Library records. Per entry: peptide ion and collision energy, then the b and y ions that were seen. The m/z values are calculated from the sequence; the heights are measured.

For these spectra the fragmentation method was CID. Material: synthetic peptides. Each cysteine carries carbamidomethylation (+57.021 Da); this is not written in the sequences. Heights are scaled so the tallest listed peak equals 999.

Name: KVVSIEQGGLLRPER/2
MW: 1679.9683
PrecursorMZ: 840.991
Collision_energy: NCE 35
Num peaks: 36
304.162 22 y2
327.239 108 b3
401.214 757 y3
414.271 47 b4
421.243 22 b8²⁺
449.267 18 y8²⁺
449.753 18 b9²⁺
506.295 41 b10²⁺
513.296 226 y9²⁺
527.355 171 b5
557.315 133 y4
577.817 63 y10²⁺
634.359 124 y11²⁺
640.888 111 b12²⁺
656.398 433 b6
670.399 78 y5
677.875 260 y12²⁺
689.414 44 b13²⁺
727.410 598 y13²⁺
776.944 341 y14²⁺
783.484 86 y6
784.456 245 b7
841.478 5 b8
897.526 203 y8
898.499 129 b9
1011.583 133 b10
1025.585 675 y9
1124.667 232 b11
1154.628 162 y10
1267.712 77 y11
1280.769 986 b12
1354.744 98 y12
1377.821 22 b13
1453.812 39 y13
1506.864 999 b14
1552.881 18 y14

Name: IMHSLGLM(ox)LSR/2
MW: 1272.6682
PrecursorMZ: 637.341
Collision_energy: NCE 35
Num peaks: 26
245.132 13 b2
262.151 19 y2
318.181 3 y5²⁺
320.168 4 b6²⁺
375.235 28 y3
376.710 2 b7²⁺
382.191 123 b3
403.234 9 y7²⁺
446.750 5 y8²⁺
450.228 13 b8²⁺
469.223 82 b4
506.770 276 b9²⁺
515.279 999 y9²⁺
522.270 63 y4
550.286 36 b10²⁺
580.799 77 y10²⁺
582.307 150 b5
692.376 355 y6
752.412 48 b7
805.460 178 y7
892.492 306 y8
899.448 29 b8
1012.532 40 b9
1029.551 99 y9
1099.564 31 b10
1160.591 3 y10

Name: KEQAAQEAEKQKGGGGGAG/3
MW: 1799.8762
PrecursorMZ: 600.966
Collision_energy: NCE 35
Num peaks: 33
258.145 105 b2
386.203 17 b3
393.193 38 b7²⁺
408.720 102 y10²⁺
432.184 108 y7
457.241 73 b4
473.241 28 y11²⁺
493.233 45 b9²⁺
508.760 207 y12²⁺
528.278 212 b5
557.280 50 b10²⁺
560.279 240 y8
573.281 254 y13²⁺
621.310 27 b11²⁺
637.310 98 y14²⁺
656.336 196 b6
672.829 231 y15²⁺
685.357 79 b12²⁺
688.337 175 y9
708.347 248 y16²⁺
713.868 196 b13²⁺
742.379 59 b14²⁺
770.889 40 b15²⁺
785.379 265 b7
799.400 115 b16²⁺
816.432 100 y10
827.911 224 b17²⁺
836.898 999 y18²⁺
856.416 102 b8
945.475 96 y11
985.458 72 b9
1016.512 17 y12
1145.555 55 y13

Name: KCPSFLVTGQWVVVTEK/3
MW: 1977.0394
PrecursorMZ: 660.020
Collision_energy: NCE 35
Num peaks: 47
189.105 2 y3²⁺
193.596 10 b3²⁺
237.112 10 b4²⁺
276.155 64 y2
288.174 108 y5²⁺
289.133 33 b2
337.708 11 y6²⁺
367.189 36 b6²⁺
377.203 507 y3
386.186 36 b3
416.723 110 b7²⁺
430.747 89 y7²⁺
467.247 235 b8²⁺
473.218 80 b4
476.271 390 y4
494.777 64 y8²⁺
495.758 93 b9²⁺
523.287 106 y9²⁺
559.787 242 b10²⁺
575.340 537 y5
620.286 171 b5
623.346 190 y11²⁺
652.826 163 b11²⁺
674.408 434 y6
679.888 83 y12²⁺
702.361 345 b12²⁺
733.370 280 b6
751.895 483 b13²⁺
753.422 119 y13²⁺
796.938 89 y14²⁺
801.429 999 b14²⁺
832.439 397 b7
845.464 71 y15²⁺
851.953 212 b15²⁺
860.488 415 y7
916.474 300 b16²⁺
925.479 54 y16²⁺
933.486 155 b8
988.546 133 y8
990.508 83 b9
1045.568 219 y9
1118.566 55 b10
1146.615 126 y10
1245.684 13 y11
1304.646 8 b11
1403.714 4 b12
1502.782 3 b13

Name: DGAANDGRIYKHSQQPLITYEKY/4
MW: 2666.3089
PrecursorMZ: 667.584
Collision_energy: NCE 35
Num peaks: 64
220.113 1 y3²⁺
244.093 174 b3
301.645 15 y4²⁺
310.176 84 y2
315.130 73 b4
352.169 74 y5²⁺
379.165 11 b8²⁺
408.711 47 y6²⁺
429.173 18 b5
433.546 6 b12³⁺
435.707 16 b9²⁺
439.219 73 y3
462.557 12 b13³⁺
465.253 10 y7²⁺
502.924 96 y12³⁺
505.243 80 b14³⁺
517.239 18 b10²⁺
544.200 49 b6
545.623 30 y13³⁺
577.808 69 y9²⁺
580.280 195 b16³⁺
581.286 196 b11²⁺
599.977 29 y14³⁺
601.221 41 b7
637.672 24 y15³⁺
641.838 67 y10²⁺
649.815 163 b12²⁺
655.669 140 b18³⁺
685.354 47 y11²⁺
689.352 171 b19³⁺
689.706 171 y16³⁺
693.331 20 b13²⁺
703.330 935 y5
708.713 151 y17³⁺
743.706 58 b20³⁺
757.322 124 b8
757.361 124 b14²⁺
786.721 350 b21³⁺
816.414 999 y6
821.390 495 b15²⁺
851.435 113 y22³⁺
869.916 59 b16²⁺
870.406 39 b9
899.462 37 y14²⁺
926.458 430 b17²⁺
929.498 102 y7
983.000 244 b18²⁺
1026.551 414 y8
1033.470 74 b10
1033.524 74 b19²⁺
1062.565 7 y17²⁺
1115.056 35 b20²⁺
1154.609 22 y9
1161.565 9 b11
1179.577 74 b21²⁺
1212.619 1 y20²⁺
1243.625 1 b22²⁺
1276.648 1 y22²⁺
1282.668 3 y10
1298.624 1 b12
1369.700 4 y11
1385.656 1 b13
1506.759 1 y12
1513.714 1 b14